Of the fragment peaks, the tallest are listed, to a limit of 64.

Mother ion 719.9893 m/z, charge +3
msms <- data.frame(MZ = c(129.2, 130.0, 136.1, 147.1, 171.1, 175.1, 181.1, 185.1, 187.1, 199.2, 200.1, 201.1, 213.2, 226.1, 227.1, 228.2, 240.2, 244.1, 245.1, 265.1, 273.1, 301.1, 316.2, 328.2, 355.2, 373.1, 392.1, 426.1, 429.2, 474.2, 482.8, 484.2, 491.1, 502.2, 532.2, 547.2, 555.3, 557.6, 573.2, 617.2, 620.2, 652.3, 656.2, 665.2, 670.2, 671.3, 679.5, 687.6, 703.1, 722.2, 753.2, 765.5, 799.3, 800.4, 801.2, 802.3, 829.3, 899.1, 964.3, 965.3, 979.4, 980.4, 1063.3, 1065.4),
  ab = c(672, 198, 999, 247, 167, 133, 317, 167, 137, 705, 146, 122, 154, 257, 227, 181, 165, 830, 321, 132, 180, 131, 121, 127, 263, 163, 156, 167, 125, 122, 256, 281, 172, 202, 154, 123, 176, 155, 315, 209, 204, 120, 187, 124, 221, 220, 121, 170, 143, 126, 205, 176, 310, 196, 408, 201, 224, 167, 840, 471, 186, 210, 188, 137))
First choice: LLKEGEEPTVYS[Phospho]DDEEPK
Match confidence: 99%
Other candidates: nothing close
Elemental formula: C90H141N20O39P; Theoretical neutral mass: 2156.9402 Da; Share of listed intensity explained: 50%; Cleavages seen: 10 of 17; Observed mass: 2156.946 Da
Peak identities: y1 = 147.1 | y2 = 244.1 | y3 = 373.1 | y3^2 = 187.1 | y4 = 502.2 | y5 = 617.2 | y7 = 899.1 | b3 = 355.2 | b4 = 484.2 | b6 = 670.2 | b7 = 799.3 | y2-H2O = 226.1 | y7-H3PO4 = 801.2 | y8-H3PO4 = 964.3 | y8-H3PO4^2 = 482.8 | b6-H2O = 652.3 | a2 = 199.2 | precursor-H3PO4^3 = 687.6 | immonium Y = 136.1 | b7 iso1 = 800.4 | y7-H3PO4 iso1 = 802.3 | y8-H3PO4 iso1 = 965.3

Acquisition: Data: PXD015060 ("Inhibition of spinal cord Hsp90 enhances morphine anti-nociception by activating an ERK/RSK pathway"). The origin of the sample is Mus musculus. Spinal cord lysates (100 µg) separated by 10% SDS-PAGE, Coomassie stained, each lane cut into six slices, in-gel trypsin digestion, C18 desalting; LC-MS/MS on Orbitrap Fusion Lumos. Experimental condition: material: spinal cord lysate; extract: SDS-PAGE gel slice, in-gel trypsin digest. Instrument = Orbitrap Fusion Lumos. Low-resolution MS/MS; allow 0.5 m/z on fragment masses.